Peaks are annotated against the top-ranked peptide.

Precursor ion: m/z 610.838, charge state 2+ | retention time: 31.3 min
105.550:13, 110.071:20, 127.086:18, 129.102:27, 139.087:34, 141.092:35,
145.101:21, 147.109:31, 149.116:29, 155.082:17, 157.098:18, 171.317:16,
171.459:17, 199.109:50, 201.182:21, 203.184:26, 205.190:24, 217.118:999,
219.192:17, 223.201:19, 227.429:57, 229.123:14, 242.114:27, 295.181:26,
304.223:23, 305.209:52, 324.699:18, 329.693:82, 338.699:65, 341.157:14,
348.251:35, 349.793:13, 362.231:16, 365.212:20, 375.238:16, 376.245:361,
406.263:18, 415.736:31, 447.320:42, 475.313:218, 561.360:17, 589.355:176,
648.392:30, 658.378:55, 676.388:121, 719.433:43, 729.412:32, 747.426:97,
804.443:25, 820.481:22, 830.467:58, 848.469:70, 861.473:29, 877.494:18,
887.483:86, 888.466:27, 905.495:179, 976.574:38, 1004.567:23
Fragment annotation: y(2) = 217.118, b(1) = 376.245, b(2) = 475.313, b(7) = 905.495, b(3) = 589.355, b(4) = 676.388, b(5) = 747.426, b(7)-18 = 887.483, b(6) = 848.469, b(6)-18 = 830.467, b(4)-18 = 658.378, tag ion = 305.209, y(2)-18 = 199.109, a(5) = 719.433, a(2) = 447.320, a(1) = 348.251, b(5)-18 = 729.412, a(4) = 648.392, int GV-28 = 129.102, b(7)-17 = 888.466, b(8) = 1004.567, a(6) = 820.481, int GV = 157.098, a(7) = 877.494, a(3) = 561.360
Possible identities:
#1 (+304.21)-AVNSATGVPT (almost certain, 99%)
Mods: an iTRAQ 8-plex tag on the N-terminus
Elemental formula: C45[13C]7H89N14[15N]O18
Calculated monoisotopic mass: 1219.6715 Da
Explained intensity: 76%
Neutral mass: 1219.661 Da
Cleavage: one end was not made by the enzyme
Residues whose order the peaks leave open: P9-T10

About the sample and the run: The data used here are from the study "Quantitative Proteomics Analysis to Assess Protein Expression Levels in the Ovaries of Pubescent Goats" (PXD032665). Sample from Capra hircus. The sample: strain: Anhui white goat; material: ovary; itraq mix: prepubertal and pubertal ovaries. Cleavage enzyme: trypsin. Acquired on Q Exactive HF.